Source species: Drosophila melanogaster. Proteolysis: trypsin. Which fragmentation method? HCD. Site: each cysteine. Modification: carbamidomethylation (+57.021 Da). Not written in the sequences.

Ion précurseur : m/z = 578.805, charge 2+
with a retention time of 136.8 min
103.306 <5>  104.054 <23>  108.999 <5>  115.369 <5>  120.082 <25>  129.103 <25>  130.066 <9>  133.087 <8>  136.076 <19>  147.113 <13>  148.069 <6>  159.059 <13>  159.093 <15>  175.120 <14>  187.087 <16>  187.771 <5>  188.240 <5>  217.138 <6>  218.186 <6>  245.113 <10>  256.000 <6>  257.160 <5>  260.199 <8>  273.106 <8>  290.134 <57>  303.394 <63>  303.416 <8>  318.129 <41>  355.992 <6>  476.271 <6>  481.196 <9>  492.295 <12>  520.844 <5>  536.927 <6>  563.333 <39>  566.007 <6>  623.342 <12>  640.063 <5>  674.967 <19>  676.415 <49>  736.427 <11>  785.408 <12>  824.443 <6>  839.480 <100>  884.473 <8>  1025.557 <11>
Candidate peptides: {"MWYIAAFVR": "99%"}
Molecular formula: C57H81N13O11S | Calculated monoisotopic mass: 1155.5899 Da
Annotation: M immonium 104.054 | F immonium 120.082 | Y immonium 136.076 | W immonium 159.093 | y(1)+ 175.120 | y(2)-NH3+ 257.160 | a(2)+ 290.134 | b(2)+ 318.129 | b(3)+ 481.196 | y(4)+ 492.295 | y(5)+ 563.333 | y(6)+ 676.415 | y(7)+ 839.480 | y(8)+ 1025.557